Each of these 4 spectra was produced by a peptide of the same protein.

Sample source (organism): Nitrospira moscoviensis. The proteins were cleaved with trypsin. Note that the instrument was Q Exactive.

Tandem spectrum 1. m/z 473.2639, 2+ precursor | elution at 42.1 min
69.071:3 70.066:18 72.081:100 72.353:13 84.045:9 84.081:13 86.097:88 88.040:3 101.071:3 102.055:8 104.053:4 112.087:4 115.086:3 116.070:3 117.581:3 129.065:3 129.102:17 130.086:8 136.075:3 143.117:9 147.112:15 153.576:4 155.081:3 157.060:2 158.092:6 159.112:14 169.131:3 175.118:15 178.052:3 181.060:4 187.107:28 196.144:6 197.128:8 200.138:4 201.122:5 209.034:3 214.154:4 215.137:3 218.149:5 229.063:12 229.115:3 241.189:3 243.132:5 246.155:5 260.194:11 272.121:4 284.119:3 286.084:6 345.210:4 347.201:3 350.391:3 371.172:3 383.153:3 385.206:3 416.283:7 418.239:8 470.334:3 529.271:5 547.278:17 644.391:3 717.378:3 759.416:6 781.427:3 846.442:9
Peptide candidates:
1) VSDLDGVLK, 0.99
Peak labels: immonium V (72.081), immonium K-NH3 (84.081), immonium L/I (86.097), immonium D (88.040), y1-H2O (129.102), y1-NH3 (130.086), y1 (147.112), a2 (159.112), b2 (187.107), internal DL-CO (201.122), internal DL (229.115), y2 (260.194), internal DGV (272.121), b3-H2O (284.119), internal LDGV (385.206), y4 (416.283), y6 (644.391), y7 (759.416), y8 (846.442)

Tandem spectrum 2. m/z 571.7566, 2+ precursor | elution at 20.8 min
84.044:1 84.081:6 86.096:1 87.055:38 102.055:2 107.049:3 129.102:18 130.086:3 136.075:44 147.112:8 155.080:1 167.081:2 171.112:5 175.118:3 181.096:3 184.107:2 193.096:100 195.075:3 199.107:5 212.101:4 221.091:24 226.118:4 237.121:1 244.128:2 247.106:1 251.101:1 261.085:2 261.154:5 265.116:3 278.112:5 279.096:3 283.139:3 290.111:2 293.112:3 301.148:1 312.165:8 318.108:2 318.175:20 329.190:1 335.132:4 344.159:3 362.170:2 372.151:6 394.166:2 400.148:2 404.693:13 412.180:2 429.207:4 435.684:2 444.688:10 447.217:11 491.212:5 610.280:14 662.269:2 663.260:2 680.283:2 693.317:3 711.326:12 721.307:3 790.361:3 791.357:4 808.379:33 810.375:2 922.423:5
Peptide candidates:
1) GYNPTYEGNK, 0.99
Peak labels: immonium E-H2O (84.044), immonium K-NH3 (84.081), immonium N (87.055), immonium E (102.055), y1-H2O (129.102), y1-NH3 (130.086), immonium Y (136.075), y1 (147.112), internal PT-CO (171.112), internal PT-H2O (181.096), internal NP-CO (184.107), a2 (193.096), internal PT (199.107), internal NP (212.101), b2 (221.091), internal TY-CO (237.121), y2-NH3 (244.128), internal TY-H2O (247.106), y2 (261.154), internal TY (265.116), internal YN (278.112), internal YE (293.112), y3-NH3 (301.148), b3-NH3 (318.108), y3 (318.175), b3 (335.132), internal PTY-H2O (344.159), internal PTY (362.170), y7++ (404.693), y4-H2O (429.207), y4 (447.217), internal PTYE (491.212), y5 (610.280), y6-H2O (693.317), y6 (711.326), y7-H2O (790.361), y7-NH3 (791.357), y7 (808.379), y8 (922.423)

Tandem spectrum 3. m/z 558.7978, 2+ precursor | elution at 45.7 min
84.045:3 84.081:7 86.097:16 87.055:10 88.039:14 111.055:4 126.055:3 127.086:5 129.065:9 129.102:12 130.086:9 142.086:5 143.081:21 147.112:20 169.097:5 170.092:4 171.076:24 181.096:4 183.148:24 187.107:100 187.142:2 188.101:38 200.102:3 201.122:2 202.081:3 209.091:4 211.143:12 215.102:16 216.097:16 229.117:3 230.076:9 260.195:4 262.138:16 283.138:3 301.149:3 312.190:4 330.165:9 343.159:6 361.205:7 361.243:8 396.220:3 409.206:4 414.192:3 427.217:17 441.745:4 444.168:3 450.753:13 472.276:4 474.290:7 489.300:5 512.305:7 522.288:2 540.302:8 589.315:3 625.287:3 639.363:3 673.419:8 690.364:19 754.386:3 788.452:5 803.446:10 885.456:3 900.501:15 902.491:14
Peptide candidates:
1) DVNDLAQTIK, 0.99
Peak labels: immonium Q-NH3 (84.045), immonium K-NH3 (84.081), immonium L/I (86.097), immonium N (87.055), a1 (88.039), y1-H2O (129.102), y1-NH3 (130.086), y1 (147.112), a2 (187.107), b2 (215.102), y2 (260.195), a3 (301.149), internal NDL (343.159), y3 (361.243), b4 (444.168), y4-NH3 (472.276), y4 (489.300), y6 (673.419), y7 (788.452), y8-NH3 (885.456), y8 (902.491)
Further peaks fit a co-eluting peptide: NTPLTDIVDK (2+), giving b2 (216.097), y2 (262.138), y3 (361.205), y4 (474.290), y5 (589.315), y6 (690.364), y7 (803.446), y8 (900.501)

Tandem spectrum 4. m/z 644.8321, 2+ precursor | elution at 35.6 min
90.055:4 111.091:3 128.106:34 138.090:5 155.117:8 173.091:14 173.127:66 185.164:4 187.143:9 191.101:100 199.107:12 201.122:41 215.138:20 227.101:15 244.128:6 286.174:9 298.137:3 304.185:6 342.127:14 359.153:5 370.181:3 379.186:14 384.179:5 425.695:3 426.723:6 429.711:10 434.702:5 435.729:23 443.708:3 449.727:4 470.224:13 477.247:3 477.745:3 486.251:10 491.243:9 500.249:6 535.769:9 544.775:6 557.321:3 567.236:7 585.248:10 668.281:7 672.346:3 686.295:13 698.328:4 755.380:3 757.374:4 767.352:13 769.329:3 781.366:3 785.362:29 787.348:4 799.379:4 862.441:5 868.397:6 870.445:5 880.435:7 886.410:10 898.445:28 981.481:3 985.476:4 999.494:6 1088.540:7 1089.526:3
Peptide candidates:
1) VTPEDKDTVLTA, 0.99
Peak labels: y1 (90.055), y2-H2O (173.091), a2 (173.127), internal LT-CO (187.143), y2 (191.101), internal TP (199.107), b2 (201.122), internal LT (215.138), internal PE (227.101), internal DK (244.128), y3-H2O (286.174), y3 (304.185), internal PED (342.127), internal DKD (359.153), b7-H2O++ (384.179), b8-H2O++ (434.702), b8++ (443.708), internal PEDK (470.224), y10-H2O++ (535.769), y10++ (544.775), internal PEDKD (585.248), internal PEDKDT (686.295), b7-H2O (767.352), b7 (785.362), y8 (862.441), b8-H2O (868.397), b8 (886.410), b9 (985.476), y10 (1088.540)

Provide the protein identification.
Acetolactate synthase (ilvI, A0A0K2G8J7).

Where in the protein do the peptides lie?
DVNDLAQTIK (133-142), GYNPTYEGNK (181-190), VSDLDGVLK (520-528), VTPEDKDTVLTA (580-591).

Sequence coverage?
The sequence coverage is 41 of 591 residues, equal to 7%.